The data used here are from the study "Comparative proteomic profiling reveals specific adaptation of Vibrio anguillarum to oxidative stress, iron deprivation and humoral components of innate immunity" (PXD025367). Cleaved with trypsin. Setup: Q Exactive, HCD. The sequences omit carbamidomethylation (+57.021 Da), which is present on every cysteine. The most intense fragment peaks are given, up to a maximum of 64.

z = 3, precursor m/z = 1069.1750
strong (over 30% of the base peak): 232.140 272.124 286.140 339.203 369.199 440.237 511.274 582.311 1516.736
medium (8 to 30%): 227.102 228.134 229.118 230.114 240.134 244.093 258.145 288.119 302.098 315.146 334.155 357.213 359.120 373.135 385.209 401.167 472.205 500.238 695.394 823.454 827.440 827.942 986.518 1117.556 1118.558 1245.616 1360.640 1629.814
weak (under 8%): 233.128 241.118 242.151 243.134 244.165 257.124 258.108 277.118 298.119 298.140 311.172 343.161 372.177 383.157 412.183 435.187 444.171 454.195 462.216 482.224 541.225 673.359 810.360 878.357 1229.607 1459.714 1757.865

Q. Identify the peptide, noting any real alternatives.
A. VDGIDADAASAEFWQLGVDQMYQIAAAHGR [99%]

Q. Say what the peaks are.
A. 232.140 = y2, 369.199 = y3, 440.237 = y4, 511.274 = y5, 582.311 = y6, 695.394 = y7, 823.454 = y8, 986.518 = y9, 1117.556 = y10, 1245.616 = y11, 1360.640 = y12, 1459.714 = y13, 1516.736 = y14, 1629.814 = y15, 1757.865 = y16, 272.124 = b3, 385.209 = b4, 500.238 = b5, 482.224 = b5-H2O, 810.360 = b9-H2O, 357.213 = a4, 229.118 = internal-ID, 230.114 = internal-AAS, 242.151 = internal-QL, 244.093 = internal-DQ, 258.108 = internal-ADA, 277.118 = internal-EF, 286.140 = internal-DGI, 288.119 = internal-SAE, 302.098 = internal-DAD, 315.146 = internal-WQ, 334.155 = internal-FW, 343.161 = internal-VDQ, 373.135 = internal-DADA, 401.167 = internal-DGID, 435.187 = internal-SAEF, 462.216 = internal-FWQ, 1118.558 = y10+i

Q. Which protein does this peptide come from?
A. GTPase Der (der, A0AAW4ADF3), residues 120 to 149.

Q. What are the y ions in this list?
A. y2, y3, y4, y5, y6, y7, y8, y9, y10, y11, y12, y13, y14, y15 and y16.

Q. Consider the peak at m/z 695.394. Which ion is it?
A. m/z 695.394: y7, the last 7 residues (IAAAHGR), charge 1+.